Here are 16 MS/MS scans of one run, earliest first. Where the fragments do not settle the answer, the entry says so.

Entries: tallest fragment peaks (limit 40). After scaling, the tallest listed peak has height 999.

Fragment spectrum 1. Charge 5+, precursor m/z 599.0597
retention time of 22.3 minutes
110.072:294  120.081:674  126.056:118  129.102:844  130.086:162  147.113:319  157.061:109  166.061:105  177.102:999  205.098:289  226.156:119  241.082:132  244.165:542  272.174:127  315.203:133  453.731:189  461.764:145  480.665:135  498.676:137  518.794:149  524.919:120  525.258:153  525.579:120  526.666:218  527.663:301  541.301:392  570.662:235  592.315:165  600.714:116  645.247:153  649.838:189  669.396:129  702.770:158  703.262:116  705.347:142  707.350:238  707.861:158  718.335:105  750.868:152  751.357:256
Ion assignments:
y1	147.11
y2	244.17
y3	315.20
y5	541.30
y6	669.40
y10 2+	592.32
y11 2+	649.84
y12 2+	707.35
y13 2+	750.87
b2	205.10
b11 2+	645.25
b12 2+	702.77
y1-H2O	129.10
y1-NH3	130.09
y2-H2O	226.16
y9-H2O 2+	518.79
a2	177.10
imm H	110.07
imm F	120.08
Sequence: GFEEEHKDSDDDSSDDEQEKKPEAPK, fairly confident
Theoretical neutral mass: 2990.2537 Da
Source protein: Splicing factor 3b subunit 2 (SF3B2, G1SY68)
Order taken from the database: G1-F2, E3-D11, E17-K20, P22-E23

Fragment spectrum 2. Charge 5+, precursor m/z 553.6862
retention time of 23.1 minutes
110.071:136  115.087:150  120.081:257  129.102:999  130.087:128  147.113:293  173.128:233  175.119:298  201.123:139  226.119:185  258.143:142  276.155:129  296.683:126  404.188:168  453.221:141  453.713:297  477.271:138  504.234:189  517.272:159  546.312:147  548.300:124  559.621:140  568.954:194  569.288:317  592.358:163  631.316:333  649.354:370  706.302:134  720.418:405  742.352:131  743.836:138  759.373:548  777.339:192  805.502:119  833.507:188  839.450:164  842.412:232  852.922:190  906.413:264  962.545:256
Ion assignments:
y1	147.11
y5	477.27
y6	548.30
y7	649.35
b16 2+	852.92
b16 3+	568.95
y1-H2O	129.10
y1-NH3	130.09
imm H	110.07
b16 3+ isotope	569.29
Sequence: DRGNKPSHGSSKPQEVPQSVTATAASK, tentative
Likely co-fragmented peptide: VTM(+15.99)QNLNDR, 2+, precursor 553.77. Ions: y1 175.12, b2 201.12, y3 404.19, y4 517.27, y5 631.32, y6 759.37, y7 906.41

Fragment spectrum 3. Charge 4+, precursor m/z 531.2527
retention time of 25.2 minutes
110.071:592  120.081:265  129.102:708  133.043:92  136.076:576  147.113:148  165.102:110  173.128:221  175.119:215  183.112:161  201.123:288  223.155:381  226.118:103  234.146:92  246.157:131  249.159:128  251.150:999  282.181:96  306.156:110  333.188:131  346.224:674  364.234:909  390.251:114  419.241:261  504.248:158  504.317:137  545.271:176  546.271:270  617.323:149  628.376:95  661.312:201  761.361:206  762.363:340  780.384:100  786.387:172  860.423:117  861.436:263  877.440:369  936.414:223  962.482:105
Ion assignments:
y1	175.12
y2	246.16
y4	504.25
y5	617.32
y6	780.38
y7	877.44
y7-NH3	860.42
imm C(cam)	133.04
imm Y	136.08
Sequence: KREDC(+57.02)SPEDKPYIEEAR, fairly confident
Theoretical neutral mass: 2120.9797 Da
Source protein: Carboxymethylenebutenolidase homolog (CMBL, G1SQA1)
Order taken from the database: K1-K10

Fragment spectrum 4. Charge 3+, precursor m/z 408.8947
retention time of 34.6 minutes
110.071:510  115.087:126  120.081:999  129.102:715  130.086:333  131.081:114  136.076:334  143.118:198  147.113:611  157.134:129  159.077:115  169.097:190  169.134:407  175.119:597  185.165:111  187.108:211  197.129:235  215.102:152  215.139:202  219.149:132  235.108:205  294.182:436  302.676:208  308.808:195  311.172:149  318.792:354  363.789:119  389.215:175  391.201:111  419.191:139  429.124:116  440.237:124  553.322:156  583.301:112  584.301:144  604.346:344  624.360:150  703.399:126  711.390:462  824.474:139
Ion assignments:
y1	175.12
y3	440.24
y4	553.32
y5	624.36
y6	711.39
y7	824.47
a2	215.14
imm H	110.07
Sequence: IESALSALHQR, confident
Theoretical neutral mass: 1223.6622 Da
Source protein: Neuronal pentraxin 1 (NPTX1, G1T4G4)
Order taken from the database: I1-A4, H9-Q10

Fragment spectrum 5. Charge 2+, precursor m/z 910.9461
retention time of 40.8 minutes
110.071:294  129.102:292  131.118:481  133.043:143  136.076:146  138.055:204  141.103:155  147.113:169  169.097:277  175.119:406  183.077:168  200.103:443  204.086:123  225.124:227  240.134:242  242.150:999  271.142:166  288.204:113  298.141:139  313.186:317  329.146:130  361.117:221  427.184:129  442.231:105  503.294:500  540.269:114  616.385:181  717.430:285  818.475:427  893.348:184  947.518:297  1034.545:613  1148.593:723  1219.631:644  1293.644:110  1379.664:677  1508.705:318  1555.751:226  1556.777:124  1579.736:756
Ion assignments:
y1	175.12
y2	288.20
y4	503.29
y5	616.39
y6	717.43
y7	818.48
y8	947.52
y9	1034.55
y10	1148.59
y11	1219.63
y12	1379.66
y13	1508.71
y14	1579.74
b2	242.15
b3	313.19
b4	442.23
b2-NH3	225.12
int QA	200.10
int QAE	329.15
int AEC(+57.02)	361.12
imm C(cam)	133.04
Sequence: LQAEC(+57.02)ANSETTISQLR, confident
Theoretical neutral mass: 1819.8734 Da
Source protein: Early endosome antigen 1 (EEA1, G1SWY6)
Order taken from the database: L1-Q2, S13-Q14

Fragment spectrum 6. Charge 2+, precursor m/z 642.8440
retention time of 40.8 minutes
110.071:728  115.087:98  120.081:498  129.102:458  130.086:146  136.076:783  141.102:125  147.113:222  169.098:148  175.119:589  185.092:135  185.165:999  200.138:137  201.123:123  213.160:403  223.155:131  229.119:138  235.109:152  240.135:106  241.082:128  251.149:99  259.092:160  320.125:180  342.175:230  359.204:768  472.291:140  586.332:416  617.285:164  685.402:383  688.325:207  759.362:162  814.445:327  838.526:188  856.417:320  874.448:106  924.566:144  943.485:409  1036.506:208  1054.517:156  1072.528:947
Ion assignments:
y1	175.12
y3	359.20
y4	472.29
y5	586.33
y6	685.40
y7	814.45
y8	943.49
y9	1072.53
b2	213.16
y3-NH3	342.18
y9-H2O	1054.52
a2	185.17
int PS	185.09
int VE-CO	201.12
int VE	229.12
int EE-H2O	241.08
int EE	259.09
Sequence: LVEEEVNIPSR, confident
Theoretical neutral mass: 1283.6721 Da
Source protein: Methionine adenosyltransferase 2 subunit beta (MAT2B, A0A5F9C7I9)
Order taken from the database: L1-V2, P9-S10

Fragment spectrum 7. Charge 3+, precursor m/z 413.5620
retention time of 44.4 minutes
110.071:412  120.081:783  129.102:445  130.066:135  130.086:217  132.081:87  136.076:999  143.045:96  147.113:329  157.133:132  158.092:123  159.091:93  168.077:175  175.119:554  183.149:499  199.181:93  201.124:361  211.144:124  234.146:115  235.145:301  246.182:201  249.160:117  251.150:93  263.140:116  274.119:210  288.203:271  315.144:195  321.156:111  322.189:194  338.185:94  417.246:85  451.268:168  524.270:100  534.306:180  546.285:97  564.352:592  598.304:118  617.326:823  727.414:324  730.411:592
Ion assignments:
y1	147.11
y2	234.15
y1-H2O	129.10
y1-NH3	130.09
a2	157.13
imm H	110.07
Sequence: LALHLNLDDSK, tentative

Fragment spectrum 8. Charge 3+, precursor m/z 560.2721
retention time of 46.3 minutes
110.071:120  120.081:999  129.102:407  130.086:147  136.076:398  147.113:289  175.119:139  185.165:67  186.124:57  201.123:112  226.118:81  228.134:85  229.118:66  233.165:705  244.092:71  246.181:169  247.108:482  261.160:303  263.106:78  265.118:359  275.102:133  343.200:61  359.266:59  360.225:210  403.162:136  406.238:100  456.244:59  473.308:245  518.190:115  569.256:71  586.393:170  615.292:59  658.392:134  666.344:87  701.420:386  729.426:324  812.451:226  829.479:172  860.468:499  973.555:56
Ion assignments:
y1	147.11
y5	666.34
b5	569.26
y1-H2O	129.10
y1-NH3	130.09
imm F	120.08
Sequence: (+42.01)-ADKPDMAEIEKFDK, tentative

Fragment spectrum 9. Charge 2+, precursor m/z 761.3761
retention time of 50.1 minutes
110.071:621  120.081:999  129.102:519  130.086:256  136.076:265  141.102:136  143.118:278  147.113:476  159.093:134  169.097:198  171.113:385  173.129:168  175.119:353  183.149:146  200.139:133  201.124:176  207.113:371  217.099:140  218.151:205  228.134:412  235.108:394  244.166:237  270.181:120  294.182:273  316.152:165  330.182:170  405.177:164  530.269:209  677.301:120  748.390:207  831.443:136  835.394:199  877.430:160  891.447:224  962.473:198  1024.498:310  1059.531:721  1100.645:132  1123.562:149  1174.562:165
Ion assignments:
y1	147.11
y2	218.15
y8	891.45
y9	962.47
y10	1059.53
y10 2+	530.27
y11	1174.56
b2	235.11
y1-H2O	129.10
y1-NH3	130.09
y2-H2O	200.14
y2-NH3	201.12
b2-H2O	217.10
b3-H2O	330.18
a2	207.11
int PA-CO	141.10
int PA	169.10
int SLD	316.15
imm F	120.08
Sequence: FSLDPAETENSIAK, confident
Theoretical neutral mass: 1520.7359 Da
Source protein: Dystonin (DST, G1T6S4)
Order taken from the database: F1-S2, E7-I12
Likely co-fragmented peptide: AVVQVFEGTSGIDAK, 2+, precursor 760.90. Ions: b2 171.11, b3 270.18, y9 877.43, y10 1024.50, y11 1123.56

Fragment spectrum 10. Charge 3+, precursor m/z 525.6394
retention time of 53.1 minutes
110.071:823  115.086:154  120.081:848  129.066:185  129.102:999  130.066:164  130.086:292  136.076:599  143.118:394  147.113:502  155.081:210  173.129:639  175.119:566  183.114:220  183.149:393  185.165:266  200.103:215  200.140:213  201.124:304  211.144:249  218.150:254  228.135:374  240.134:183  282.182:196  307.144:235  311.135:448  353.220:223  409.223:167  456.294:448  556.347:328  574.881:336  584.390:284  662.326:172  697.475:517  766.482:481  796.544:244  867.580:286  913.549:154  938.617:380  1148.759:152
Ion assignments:
y1	147.11
y2	218.15
y6	556.35
y8	766.48
y9	913.55
b2	129.07
b3	228.14
y1-H2O	129.10
y1-NH3	130.09
y2-NH3	201.12
a3	200.14
int PAA	240.13
int LPA	282.18
int LPAA	353.22
imm H	110.07
imm F	120.08
Sequence: AGVLPSHFPLPAAVAK, fairly confident
Theoretical neutral mass: 1573.8980 Da
Source protein: Ankyrin 2 (ANK2, A0A5F9CNS6)
Order taken from the database: A1-G2, L4-H7, P9-L10, P11-V14
Likely co-fragmented peptide: QAQVPLAAVIKPLAR, 3+, precursor 525.67. Ions: y1 175.12, b2 200.10, y4 456.29, y5 584.39, y6 697.48, y7 796.54, y8 867.58, y9 938.62, y11 1148.76

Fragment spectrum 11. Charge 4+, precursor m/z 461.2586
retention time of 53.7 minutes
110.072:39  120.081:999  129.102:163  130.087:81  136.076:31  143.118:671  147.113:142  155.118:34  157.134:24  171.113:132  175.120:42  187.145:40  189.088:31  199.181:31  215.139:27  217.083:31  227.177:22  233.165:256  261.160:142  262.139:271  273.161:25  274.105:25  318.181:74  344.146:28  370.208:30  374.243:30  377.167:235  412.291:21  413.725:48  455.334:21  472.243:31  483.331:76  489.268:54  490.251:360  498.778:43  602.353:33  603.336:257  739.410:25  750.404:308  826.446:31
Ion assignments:
y1	147.11
y3	374.24
y4	489.27
y5	602.35
y6	739.41
y6 2+	370.21
y7	826.45
y7 2+	413.73
y9 2+	498.78
b4	412.29
b5	483.33
y1-H2O	129.10
y1-NH3	130.09
y4-NH3	472.24
b5-H2O 2+	233.17
a5	455.33
int SEG	274.11
imm H	110.07
imm F	120.08
Sequence: KVLAAFSEGLSHLDNLK, confident
Theoretical neutral mass: 1841.0047 Da
Source protein: Hemoglobin subunit beta-1/2 (HBB1, P02057)
Order taken from the database: K1-A4, F6-E8, G9-L10, N15-L16
Likely co-fragmented peptide: GLFIIDDK, 2+, precursor 460.76. Ions: b2 171.11, y2 262.14, b3 318.18, y3 377.17, y4 490.25, y5 603.34, y6 750.40

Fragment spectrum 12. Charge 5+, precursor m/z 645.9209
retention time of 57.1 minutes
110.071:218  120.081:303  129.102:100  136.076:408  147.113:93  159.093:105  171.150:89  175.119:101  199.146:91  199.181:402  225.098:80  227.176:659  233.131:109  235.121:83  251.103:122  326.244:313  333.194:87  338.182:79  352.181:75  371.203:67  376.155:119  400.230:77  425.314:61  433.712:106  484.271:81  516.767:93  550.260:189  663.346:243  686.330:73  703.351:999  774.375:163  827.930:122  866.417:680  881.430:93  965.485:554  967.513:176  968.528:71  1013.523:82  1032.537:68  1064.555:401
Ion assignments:
y1	147.11
y3	371.20
y7	881.43
y14 2+	827.93
b2	225.10
b3	338.18
b5	550.26
b6	663.35
y1-H2O	129.10
imm H	110.07
imm Y	136.08
Sequence: HSLPDLPYDYGALEPHINAQIMELHHSK, fairly confident
Theoretical neutral mass: 3224.5713 Da
Source protein: Superoxide dismutase [Mn], mitochondrial (SOD2, P41982)
Order taken from the database: H1-S2, P4-D5, P7-E14, P15-I21, M22-H25, H26-S27

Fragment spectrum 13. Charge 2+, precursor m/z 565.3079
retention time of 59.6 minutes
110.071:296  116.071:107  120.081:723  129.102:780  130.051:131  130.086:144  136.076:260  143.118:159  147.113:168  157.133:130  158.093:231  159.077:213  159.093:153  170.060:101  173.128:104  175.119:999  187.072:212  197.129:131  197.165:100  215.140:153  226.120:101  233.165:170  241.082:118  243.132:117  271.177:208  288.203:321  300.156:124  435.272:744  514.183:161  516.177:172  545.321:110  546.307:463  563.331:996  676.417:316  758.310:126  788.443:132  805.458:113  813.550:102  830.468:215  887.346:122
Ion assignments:
y1	147.11
y8	830.47
b2	187.07
b3	300.16
y1-H2O	129.10
y1-NH3	130.09
a2	159.08
Sequence: DALAEDLAALK, fairly confident
Theoretical neutral mass: 1128.6027 Da
Source protein: Peripherin (PRPH, G1SQI2)
Order taken from the database: D1-A2, A4-L10

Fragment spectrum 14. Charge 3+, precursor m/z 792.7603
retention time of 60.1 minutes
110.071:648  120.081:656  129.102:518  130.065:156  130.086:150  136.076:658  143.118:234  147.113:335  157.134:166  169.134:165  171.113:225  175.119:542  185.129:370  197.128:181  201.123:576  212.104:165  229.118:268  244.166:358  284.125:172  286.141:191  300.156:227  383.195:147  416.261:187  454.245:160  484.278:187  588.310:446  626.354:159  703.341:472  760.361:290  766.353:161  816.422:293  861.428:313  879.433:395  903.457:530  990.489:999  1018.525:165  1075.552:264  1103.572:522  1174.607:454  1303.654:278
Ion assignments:
y1	147.11
y2	244.17
y6	626.35
y10	1018.53
b8	766.35
b9	879.43
b11	1075.55
y1-H2O	129.10
y1-NH3	130.09
b9-H2O	861.43
int APD	284.13
int DAV	286.14
int PDAV	383.20
imm H	110.07
imm Y	136.08
Sequence: AALNDGHSIPVLGLGTYAPDAVPK, fairly confident
Theoretical neutral mass: 2375.2485 Da
Order taken from the database: A1-S8, P10-V11, L12-L14, G15-A18, P19-V22

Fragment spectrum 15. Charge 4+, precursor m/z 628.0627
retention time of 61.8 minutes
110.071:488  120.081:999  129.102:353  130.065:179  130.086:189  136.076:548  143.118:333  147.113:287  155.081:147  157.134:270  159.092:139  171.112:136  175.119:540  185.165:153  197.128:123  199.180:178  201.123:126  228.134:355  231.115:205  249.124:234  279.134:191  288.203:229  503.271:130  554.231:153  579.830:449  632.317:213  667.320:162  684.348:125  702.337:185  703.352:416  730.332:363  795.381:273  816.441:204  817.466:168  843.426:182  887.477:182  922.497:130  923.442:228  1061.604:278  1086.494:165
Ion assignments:
y1	147.11
y6	730.33
y7	843.43
y9	1086.49
y1-H2O	129.10
y1-NH3	130.09
b5-H2O	554.23
b6-H2O	667.32
b7-H2O	795.38
b8-H2O	923.44
b13-H2O 2+	703.35
a2	249.12
imm H	110.07
imm F	120.08
Sequence: EFASHLQQLQGALNELTEEHSK, tentative
Likely co-fragmented peptide: AVC(+57.02)M(+15.99)LSNTTAIAEAWAR, 3+, precursor 627.64. Ions: b2 171.11, y1 175.12, y4 503.27, y5 632.32, y7 816.44, y8 887.48

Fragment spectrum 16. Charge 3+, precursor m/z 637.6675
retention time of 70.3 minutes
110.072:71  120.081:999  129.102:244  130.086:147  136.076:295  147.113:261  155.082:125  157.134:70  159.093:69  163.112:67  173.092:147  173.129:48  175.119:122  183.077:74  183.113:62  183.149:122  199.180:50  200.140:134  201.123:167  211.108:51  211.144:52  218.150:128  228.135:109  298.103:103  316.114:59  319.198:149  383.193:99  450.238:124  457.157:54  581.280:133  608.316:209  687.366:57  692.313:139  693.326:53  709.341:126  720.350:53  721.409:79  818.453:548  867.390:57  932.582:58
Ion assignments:
y1	175.12
y6	608.32
y7	721.41
y8	818.45
b6	720.35
b7	867.39
a2	157.13
imm F	120.08
Sequence: LAMQEFM(+15.99)ILPIGAASFR, leaning; else LAM(+15.99)QEFMILPIGAASFR, doubtful
Source protein: Enolase (ENO1, A0A5F9CNK2)

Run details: The material is from Oryctolagus cuniculus. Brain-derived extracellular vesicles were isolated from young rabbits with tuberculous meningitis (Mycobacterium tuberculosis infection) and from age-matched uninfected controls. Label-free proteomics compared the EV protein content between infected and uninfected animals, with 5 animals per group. The protein sample was treated with trypsin for digestion. Run on Orbitrap Exploris 240.